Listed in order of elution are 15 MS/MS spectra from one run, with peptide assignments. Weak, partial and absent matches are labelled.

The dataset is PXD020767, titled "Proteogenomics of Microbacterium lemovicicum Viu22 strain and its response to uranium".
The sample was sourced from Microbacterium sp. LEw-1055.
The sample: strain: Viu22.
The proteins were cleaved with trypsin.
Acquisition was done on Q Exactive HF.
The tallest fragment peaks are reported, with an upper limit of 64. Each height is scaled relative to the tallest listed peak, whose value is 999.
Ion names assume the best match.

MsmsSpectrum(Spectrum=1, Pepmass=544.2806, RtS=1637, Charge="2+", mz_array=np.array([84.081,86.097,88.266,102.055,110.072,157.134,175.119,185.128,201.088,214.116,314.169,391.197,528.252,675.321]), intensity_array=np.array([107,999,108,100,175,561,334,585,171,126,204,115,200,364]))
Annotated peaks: 175.119 y1+ +R | 391.197 y3+ +SE | 528.252 y4+ +H | 675.321 y5+ +F | 185.128 b2+ +LA | 314.169 b3+ +E | 157.134 a2+ | 201.088 int. AE | 86.097 imm(L/I) | 102.055 imm(E) | 110.072 imm(H)
Matches:
1. LAEVFHSER - confident
Mass error: +0.8 ppm
Bonds covered: 6 of 8
Neutral mass: 1086.547 Da

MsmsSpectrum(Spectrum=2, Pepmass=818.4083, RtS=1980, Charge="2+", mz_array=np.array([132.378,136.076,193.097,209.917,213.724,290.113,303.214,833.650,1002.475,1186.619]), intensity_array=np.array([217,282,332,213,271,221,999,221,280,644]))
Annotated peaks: 303.214 y2+ +KR | 1186.619 y11+ | 290.113 b3-H2O+ | 193.097 a2+ | 136.076 imm(Y)
Matches:
1. GYSAAAINGDVAQDKR - tentative
Neutral mass: 1634.802 Da

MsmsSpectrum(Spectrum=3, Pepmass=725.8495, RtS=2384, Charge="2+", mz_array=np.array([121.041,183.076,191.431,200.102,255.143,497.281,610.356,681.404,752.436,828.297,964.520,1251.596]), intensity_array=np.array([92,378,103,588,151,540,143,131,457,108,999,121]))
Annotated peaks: 497.281 y4+ | 610.356 y5+ +L | 681.404 y6+ +A | 752.436 y7+ +A | 964.520 y9+ +PD | 1251.596 y12+ +DGD | 200.102 b2+ +AQ | 255.143 y2-NH3+ | 183.076 b2-NH3+
Matches:
1. AQDGDPDAALPQPR - fairly confident
Mass error: -0.3 ppm
Bonds covered: 6 of 13
Neutral mass: 1449.684 Da

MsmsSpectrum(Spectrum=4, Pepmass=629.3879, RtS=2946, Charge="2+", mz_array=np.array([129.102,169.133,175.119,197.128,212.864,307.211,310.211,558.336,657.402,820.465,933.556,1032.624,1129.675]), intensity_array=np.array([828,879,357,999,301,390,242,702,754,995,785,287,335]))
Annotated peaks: 175.119 y1+ +R | 558.336 y6+ | 657.402 y7+ +V | 820.465 y8+ +Y | 933.556 y9+ +L | 1032.624 y10+ +V | 1129.675 y11+ +P | 307.211 b3-H2O+ | 169.133 int. PV-CO | 197.128 int. PV | 310.211 int. PVL
Matches:
1. KPVLYVGGGVIR - confident
Mass error: +0.6 ppm
Bonds covered: 7 of 11
Neutral mass: 1256.761 Da

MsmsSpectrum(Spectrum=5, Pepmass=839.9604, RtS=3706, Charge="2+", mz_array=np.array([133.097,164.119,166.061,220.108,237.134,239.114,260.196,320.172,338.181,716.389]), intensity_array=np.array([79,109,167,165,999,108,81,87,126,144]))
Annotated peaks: 260.196 y2+ +LK | 716.389 y7+ | 237.134 b2+ +VH | 338.181 b3+ +T | 320.172 b3-H2O+ | 239.114 int. HT
Matches:
1. VHTLVQDAVAQGAELK - fairly confident
Mass error: +0.8 ppm
Bonds covered: 4 of 15
Neutral mass: 1677.906 Da

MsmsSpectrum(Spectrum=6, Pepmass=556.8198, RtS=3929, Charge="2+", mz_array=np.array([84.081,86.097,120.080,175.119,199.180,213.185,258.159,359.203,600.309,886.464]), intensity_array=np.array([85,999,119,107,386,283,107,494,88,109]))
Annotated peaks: 175.119 y1+ +R | 359.203 y3+ +PS | 886.464 y8+ | 199.180 a2+ | 86.097 imm(L/I)
Matches:
1. LIAELVDPSR - fairly confident
Mass error: +1.2 ppm
Bonds covered: 3 of 9
Neutral mass: 1111.625 Da

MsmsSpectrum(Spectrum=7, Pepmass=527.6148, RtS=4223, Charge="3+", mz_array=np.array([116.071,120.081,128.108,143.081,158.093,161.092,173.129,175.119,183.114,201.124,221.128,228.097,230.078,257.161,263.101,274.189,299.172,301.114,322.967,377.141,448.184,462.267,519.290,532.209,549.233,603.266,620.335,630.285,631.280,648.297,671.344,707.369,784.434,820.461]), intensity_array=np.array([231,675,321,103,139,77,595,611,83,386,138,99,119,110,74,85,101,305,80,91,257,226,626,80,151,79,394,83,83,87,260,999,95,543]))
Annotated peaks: 175.119 y1+ +R | 274.189 y2+ +V | 462.267 y4+ +ST | 519.290 y5+ +G | 620.335 y6+ +T | 707.369 y7+ +S | 820.461 y8+ +I | 201.124 b2+ +VT | 648.297 b6+ | 158.093 y1-NH3+ | 257.161 y2-NH3+ | 183.114 b2-H2O+ | 630.285 b6-H2O+ | 631.280 b6-NH3+ | 173.129 a2+ | 230.078 int. DN | 263.101 int. FD | 299.172 int. NAI | 301.114 int. DNA | 448.184 int. FDNA | 120.081 imm(F)
Matches:
1. VTFDNAIISTGSTVR - confident
Mass error: +1.3 ppm
Bonds covered: 9 of 14
Neutral mass: 1579.823 Da

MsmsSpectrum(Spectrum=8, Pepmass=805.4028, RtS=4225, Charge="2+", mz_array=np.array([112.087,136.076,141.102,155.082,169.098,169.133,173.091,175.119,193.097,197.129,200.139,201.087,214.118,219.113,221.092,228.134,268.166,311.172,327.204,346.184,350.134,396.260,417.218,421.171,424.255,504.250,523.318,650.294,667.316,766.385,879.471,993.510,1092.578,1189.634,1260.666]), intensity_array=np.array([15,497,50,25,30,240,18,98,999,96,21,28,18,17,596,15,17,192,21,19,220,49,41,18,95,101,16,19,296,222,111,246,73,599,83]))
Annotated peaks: 175.119 y1+ +R | 346.184 y3+ +GN | 417.218 y4+ +A | 504.250 y5+ +S | 667.316 y6+ +Y | 766.385 y7+ +V | 879.471 y8+ +L | 993.510 y9+ +N | 1092.578 y10+ +V | 1189.634 y11+ +P | 1260.666 y12+ +A | 221.092 b2+ +GY | 350.134 b3+ +E | 421.171 b4+ +A | 650.294 y6-NH3+ | 193.097 a2+ | 141.102 int. AP-CO | 169.098 int. AP | 169.133 int. PV-CO | 173.091 int. EA-CO | 197.129 int. PV | 200.139 int. NL-CO | 201.087 int. EA | 214.118 int. VN | 228.134 int. NL | 268.166 int. APV | 311.172 int. PVN | 327.204 int. VNL | 424.255 int. PVNL | 112.087 imm(R-NH3) | 136.076 imm(Y)
Matches:
1. GYEAPVNLVYSAGNR - confident
Mass error: +0.9 ppm
Bonds covered: 12 of 14
Neutral mass: 1608.791 Da

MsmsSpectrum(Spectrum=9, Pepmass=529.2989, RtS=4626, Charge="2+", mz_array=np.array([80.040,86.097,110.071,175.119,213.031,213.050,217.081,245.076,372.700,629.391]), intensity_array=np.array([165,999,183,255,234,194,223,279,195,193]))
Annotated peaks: 175.119 y1+ +R | 629.391 y5+ | 245.076 b2+ +DE | 217.081 a2+ | 86.097 imm(L/I)
Matches:
1. DELAEIIVR - fairly confident
Mass error: +1.6 ppm
Bonds covered: 3 of 8
Neutral mass: 1056.583 Da

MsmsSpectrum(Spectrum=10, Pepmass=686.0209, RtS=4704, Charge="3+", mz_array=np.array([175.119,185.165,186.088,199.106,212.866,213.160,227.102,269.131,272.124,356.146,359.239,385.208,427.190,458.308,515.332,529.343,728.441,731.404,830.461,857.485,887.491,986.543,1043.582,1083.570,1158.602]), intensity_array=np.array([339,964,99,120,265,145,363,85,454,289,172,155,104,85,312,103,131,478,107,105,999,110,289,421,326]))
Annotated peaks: 175.119 y1+ +R | 359.239 y3+ +AL | 458.308 y4+ +V | 529.343 y5+ +A | 728.441 y7+ +AQ | 857.485 y8+ +E | 986.543 y9+ +E | 1083.570 y10+ +P | 427.190 b6-H2O+ | 186.088 int. GAG | 356.146 int. PEE
Matches:
1. SAGTGALVGAGMPEEAQAVALR - fairly confident
Mass error: -0.5 ppm
Bonds covered: 8 of 21
Neutral mass: 2055.041 Da
Further peaks fit a co-eluting peptide: LVDGVGVTDVLAGR (2+), giving 213.160 b2+ | 385.208 b4+ | 515.332 y5+ | 731.404 y7+ | 887.491 y9+ | 1043.582 y11+

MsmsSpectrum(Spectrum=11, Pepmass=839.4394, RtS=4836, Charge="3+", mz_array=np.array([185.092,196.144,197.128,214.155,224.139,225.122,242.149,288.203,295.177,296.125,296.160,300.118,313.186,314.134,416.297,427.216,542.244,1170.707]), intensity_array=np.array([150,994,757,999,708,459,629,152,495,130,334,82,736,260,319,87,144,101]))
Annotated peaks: 416.297 y3+ +LRK | 1170.707 y9+ | 242.149 b2+ +QL | 313.186 b3+ +A | 224.139 b2-H2O+ | 225.122 b2-NH3+ | 295.177 b3-H2O+ | 296.160 b3-NH3+ | 214.155 a2+ | 185.092 int. PS | 296.125 int. PSE-H2O | 314.134 int. PSE | 427.216 int. PSEL | 542.244 int. PSELD
Matches:
1. QLAPSELDTFEDQRLVEELRK - tentative
Neutral mass: 2515.296 Da

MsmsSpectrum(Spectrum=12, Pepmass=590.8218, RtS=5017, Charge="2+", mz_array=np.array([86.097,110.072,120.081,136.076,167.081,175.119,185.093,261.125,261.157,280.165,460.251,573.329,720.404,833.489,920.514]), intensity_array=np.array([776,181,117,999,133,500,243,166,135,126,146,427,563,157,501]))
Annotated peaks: 175.119 y1+ +R | 460.251 y4+ +VGE | 573.329 y5+ +L | 720.404 y6+ +F | 833.489 y7+ +I | 920.514 y8+ +S | 261.125 b2+ +YP | 167.081 int. PS-H2O | 185.093 int. PS | 86.097 imm(L/I) | 120.081 imm(F) | 136.076 imm(Y)
Matches:
1. YPSIFLVGER - confident
Mass error: +0.2 ppm
Bonds covered: 6 of 9
Neutral mass: 1179.629 Da

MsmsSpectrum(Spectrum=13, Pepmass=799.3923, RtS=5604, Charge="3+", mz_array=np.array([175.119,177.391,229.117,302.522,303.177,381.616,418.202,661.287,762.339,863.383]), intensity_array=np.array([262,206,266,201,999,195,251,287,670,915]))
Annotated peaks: 175.119 y1+ +R | 303.177 y3+ +AG | 418.202 y4+ +D | 661.287 y6+ +QD | 762.339 y7+ +T | 863.383 y8+ +T | 229.117 int. VE
Matches:
1. VKELVEDIDFTMLTTQDDAGR - fairly confident
Mass error: -1.1 ppm
Bonds covered: 6 of 20
Neutral mass: 2395.155 Da

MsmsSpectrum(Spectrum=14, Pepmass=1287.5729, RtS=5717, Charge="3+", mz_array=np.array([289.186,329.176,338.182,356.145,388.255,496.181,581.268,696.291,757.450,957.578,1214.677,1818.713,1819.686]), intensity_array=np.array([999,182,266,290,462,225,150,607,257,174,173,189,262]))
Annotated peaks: 289.186 y3+ +AAK | 388.255 y4+ +V | 757.450 y7+ +QQL | 957.578 y9+ +SL | 1214.677 y11+ +QE | 338.182 b3+ +TVH | 581.268 b5+ +DQ | 696.291 b6+ +D | 1818.713 b16+ | 356.145 int. PEE | 496.181 int. HDQD
Matches:
1. TVHDQDPYSQDSQDSDPEETGEWQESLQQLVAAK - fairly confident
Mass error: +0.9 ppm
Bonds covered: 9 of 33
Neutral mass: 3859.697 Da

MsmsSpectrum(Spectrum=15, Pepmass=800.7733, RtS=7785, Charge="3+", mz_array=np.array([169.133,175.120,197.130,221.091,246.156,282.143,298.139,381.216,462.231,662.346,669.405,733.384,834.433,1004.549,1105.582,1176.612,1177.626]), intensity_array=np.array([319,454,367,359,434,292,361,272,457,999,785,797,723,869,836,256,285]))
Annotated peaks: 175.120 y1+ +R | 246.156 y2+ +A | 462.231 y4+ +SE | 662.346 y6+ +SL | 733.384 y7+ +A | 834.433 y8+ +T | 1004.549 y10+ +GL | 1105.582 y11+ +T | 1176.612 y12+ +A | 298.139 b3-H2O+ | 1177.626 y12+ M+1
Matches:
1. VSEPTTVVQALVATGLTASLSEAR - fairly confident
Mass error: +3.0 ppm
Bonds covered: 9 of 23
Neutral mass: 2399.298 Da